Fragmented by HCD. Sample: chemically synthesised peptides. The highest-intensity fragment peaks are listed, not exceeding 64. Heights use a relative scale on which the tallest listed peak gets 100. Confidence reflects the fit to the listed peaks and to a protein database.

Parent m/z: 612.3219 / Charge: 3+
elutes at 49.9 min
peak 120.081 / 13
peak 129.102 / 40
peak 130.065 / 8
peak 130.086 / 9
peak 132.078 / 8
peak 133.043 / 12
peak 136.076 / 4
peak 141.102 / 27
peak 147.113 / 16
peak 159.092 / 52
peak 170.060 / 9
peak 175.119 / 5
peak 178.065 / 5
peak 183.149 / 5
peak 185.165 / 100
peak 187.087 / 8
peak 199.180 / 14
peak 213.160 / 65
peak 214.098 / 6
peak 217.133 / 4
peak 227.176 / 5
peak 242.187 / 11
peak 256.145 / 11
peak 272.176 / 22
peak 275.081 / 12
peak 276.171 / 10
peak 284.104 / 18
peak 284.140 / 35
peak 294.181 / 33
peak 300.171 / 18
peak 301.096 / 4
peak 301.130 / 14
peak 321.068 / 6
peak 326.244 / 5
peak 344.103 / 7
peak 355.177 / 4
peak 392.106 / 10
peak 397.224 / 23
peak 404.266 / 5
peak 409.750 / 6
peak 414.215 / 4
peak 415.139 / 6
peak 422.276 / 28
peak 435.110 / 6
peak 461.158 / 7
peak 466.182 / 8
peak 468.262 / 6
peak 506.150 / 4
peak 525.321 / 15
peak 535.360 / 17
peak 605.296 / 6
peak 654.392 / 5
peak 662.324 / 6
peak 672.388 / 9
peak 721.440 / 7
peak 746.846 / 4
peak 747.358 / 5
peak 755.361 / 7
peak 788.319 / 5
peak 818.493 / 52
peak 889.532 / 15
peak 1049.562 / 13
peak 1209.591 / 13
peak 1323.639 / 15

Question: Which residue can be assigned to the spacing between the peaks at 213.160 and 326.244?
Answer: Difference 113.084, in line with leucine or isoleucine (L/I) (residue mass 113.084).

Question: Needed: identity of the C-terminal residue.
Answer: K (lysine).

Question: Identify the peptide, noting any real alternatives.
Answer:
1) VLIWNC[Carbamidomethyl]C[Carbamidomethyl]APWLKFK (firm)

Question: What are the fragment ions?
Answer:
a2	185.165
b2	213.160
y6	818.493
immonium W	159.092
y1-H2O	129.102
int PW	284.140
y2	294.181
y3	422.276
int PWL	397.224
int IW-CO	272.176
int IW	300.171
y4	535.360
y1	147.113
int PWLK	525.321
y7	889.532
y10	1323.639
int LI-CO	199.180
int WN	301.130
y9	1209.591
immonium F	120.081
y8	1049.562
immonium C(cam)	133.043
int NC[Carbamidomethyl]	275.081
int PW-CO	256.145
int LK	242.187
y2-H2O	276.171
int C[Carbamidomethyl]C[Carbamidomethyl]A	392.106
y1-NH3	130.086
int PWLKF	672.388
y5	721.440
y11(2+)	755.361
int WNC[Carbamidomethyl]	461.158
int NC[Carbamidomethyl]C[Carbamidomethyl]	435.110
y10(2+)	662.324
y6(2+)	409.750
int C[Carbamidomethyl]C[Carbamidomethyl]	321.068
y9(2+)	605.296
int APWL	468.262
y3-H2O	404.266
b3	326.244
int LI	227.176
int NC[Carbamidomethyl]C[Carbamidomethyl]A	506.150
y11-NH3(2+)	746.846
int IWN	414.215
int APW	355.177

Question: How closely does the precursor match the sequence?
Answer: That is an error of +0.9 ppm, since the calculated m/z is 612.3214.

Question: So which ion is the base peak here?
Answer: The signal at m/z 185.165 is annotated a2: the first 2 residues (VL), charge 1+, minus CO.

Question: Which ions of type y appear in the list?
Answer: y1, y2, y3, y4, y5, y6, y7, y8, y9, y10 and y11.

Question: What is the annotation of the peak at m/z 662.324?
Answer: m/z 662.324 = y10(2+); the last 10 residues (NCCAPWLKFK), charge 2+.